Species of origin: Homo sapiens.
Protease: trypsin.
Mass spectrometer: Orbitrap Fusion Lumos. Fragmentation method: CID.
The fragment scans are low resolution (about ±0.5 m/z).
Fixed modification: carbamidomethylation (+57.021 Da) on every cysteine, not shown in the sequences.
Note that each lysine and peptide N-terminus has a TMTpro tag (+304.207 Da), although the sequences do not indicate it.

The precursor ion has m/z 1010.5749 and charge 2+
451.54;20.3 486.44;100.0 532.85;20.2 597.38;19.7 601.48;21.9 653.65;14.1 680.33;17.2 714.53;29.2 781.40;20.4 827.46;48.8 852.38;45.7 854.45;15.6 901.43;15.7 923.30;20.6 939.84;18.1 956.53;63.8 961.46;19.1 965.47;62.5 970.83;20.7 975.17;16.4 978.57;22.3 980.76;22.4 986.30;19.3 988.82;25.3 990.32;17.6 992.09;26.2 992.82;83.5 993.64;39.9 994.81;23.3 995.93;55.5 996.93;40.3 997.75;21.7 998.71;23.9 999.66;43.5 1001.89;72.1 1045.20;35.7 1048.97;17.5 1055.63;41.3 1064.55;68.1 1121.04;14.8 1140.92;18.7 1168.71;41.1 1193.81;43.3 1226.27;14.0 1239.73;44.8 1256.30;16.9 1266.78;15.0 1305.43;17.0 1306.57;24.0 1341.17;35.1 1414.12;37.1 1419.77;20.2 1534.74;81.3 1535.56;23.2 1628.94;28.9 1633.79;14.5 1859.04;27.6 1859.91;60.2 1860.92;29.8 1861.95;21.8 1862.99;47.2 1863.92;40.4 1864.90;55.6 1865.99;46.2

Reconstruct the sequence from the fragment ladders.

Converting the precursor at m/z 1010.5749 (2+) to neutral mass gives 2019.135 Da.

y series, read from the C-terminus, starting from water plus a proton (19.018):
y ion 486.44: +467.42 = a gap, left open
y ion 601.48: +115.04 = D
y ion 714.53: +113.05 = L/I
y ion 827.46: +112.93 = L/I
y ion 956.53: +129.07 = E
y ion 1055.63: +99.10 = V
y ion 1168.71: +113.08 = L/I
y ion 1239.73: +71.02 = A
y ion 1628.94: +389.21 = a gap, left open
Last y ion to whole peptide (MH+): 391.20 = S with the terminal +304.21

Here is the b series, read from the N-terminus and starting from a proton (1.007):
b ion 680.33: +679.32 = a gap, left open
b ion 781.40: +101.07 = T
b ion 852.38: +70.98 = A
b ion 965.47: +113.09 = L/I
b ion 1064.55: +99.08 = V
b ion 1306.57: +242.02 = a gap that could be E + L/I, or N + Q
b ion 1419.77: +113.20 = L/I
b ion 1534.74: +114.97 = D
b ion 1633.79: +99.05 = V
Last b ion to MH+ minus water: 368.34 = a gap, left open

Between the cleavages of b 680.33 and y 1628.94, by the precursor mass: 288.12 = a gap that could be C(+57.02) + Q

Partial sequence: S{288.12}TALVELLDV{368.34}. I and L are not distinguished.

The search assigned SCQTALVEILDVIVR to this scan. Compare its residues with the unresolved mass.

288.12 Da is C[+57.0215]Q, whose residues add up to 288.089.
368.34 Da is IVR, whose residues add up to 368.254.
Whole peptide: calculated 2019.136 Da, measured 2019.135.

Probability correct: 99%
Annotated peaks:
486.44,y4
1534.74,b11
1001.89,precursor-H2O++
1064.55,b7
956.53,y8
965.47,b6
827.46,y7
852.38,b5
1239.73,y11
1055.63,y9
1168.71,y10
714.53,y6
1628.94,y14
1306.57,b9
1535.56,b11 isotope
601.48,y5
781.40,b4
1419.77,b10
680.33,b3
1633.79,b12